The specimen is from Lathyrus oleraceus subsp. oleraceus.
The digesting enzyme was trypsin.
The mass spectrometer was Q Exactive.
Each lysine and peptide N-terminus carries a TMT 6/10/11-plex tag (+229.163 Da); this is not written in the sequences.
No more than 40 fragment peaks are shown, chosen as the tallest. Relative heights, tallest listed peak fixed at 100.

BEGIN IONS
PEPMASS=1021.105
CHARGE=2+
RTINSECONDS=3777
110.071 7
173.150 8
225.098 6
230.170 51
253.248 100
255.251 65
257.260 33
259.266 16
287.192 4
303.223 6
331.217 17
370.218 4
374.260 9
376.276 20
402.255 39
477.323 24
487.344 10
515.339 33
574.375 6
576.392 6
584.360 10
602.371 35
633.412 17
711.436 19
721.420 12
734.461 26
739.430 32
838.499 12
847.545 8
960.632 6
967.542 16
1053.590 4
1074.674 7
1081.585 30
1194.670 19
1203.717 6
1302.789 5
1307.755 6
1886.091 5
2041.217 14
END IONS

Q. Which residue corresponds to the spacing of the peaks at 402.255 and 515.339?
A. Delta = 113.084; match: leucine or isoleucine (L/I) (residue mass 113.084).

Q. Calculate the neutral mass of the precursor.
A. (m/z − 1.00728) × 2 = 2040.195 Da.

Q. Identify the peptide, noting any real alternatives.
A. TALSHVENLITGVTK
Assignment confidence: 99%

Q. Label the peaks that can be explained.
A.
m/z 230.170: whole tag
m/z 402.255: b2
m/z 602.371: b4
m/z 515.339: b3
m/z 739.430: b5
m/z 1081.585: b8
m/z 734.461: y5
m/z 477.323: y2
m/z 376.276: y1
m/z 1194.670: b9
m/z 711.436: a5
m/z 633.412: y4
m/z 331.217: b1
m/z 967.542: b7
m/z 2041.217: precursor
m/z 838.499: b6
m/z 721.420: b5-H2O
m/z 584.360: b4-H2O
m/z 487.344: a3
m/z 374.260: a2
m/z 847.545: y6
m/z 110.071: imm. H
m/z 1074.674: y8
m/z 960.632: y7
m/z 574.375: a4
m/z 1307.755: b10
m/z 1203.717: y9
m/z 225.098: internal-SH
m/z 303.223: a1
m/z 576.392: y3
m/z 1302.789: y10
m/z 1053.590: a8

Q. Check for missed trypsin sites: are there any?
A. No site was missed.

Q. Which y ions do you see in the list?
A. y1, y2, y3, y4, y5, y6, y7, y8, y9 and y10.

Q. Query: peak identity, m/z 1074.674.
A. m/z 1074.674 is labelled y8, which refers to the last 8 residues (NLITGVTK), charge 1+.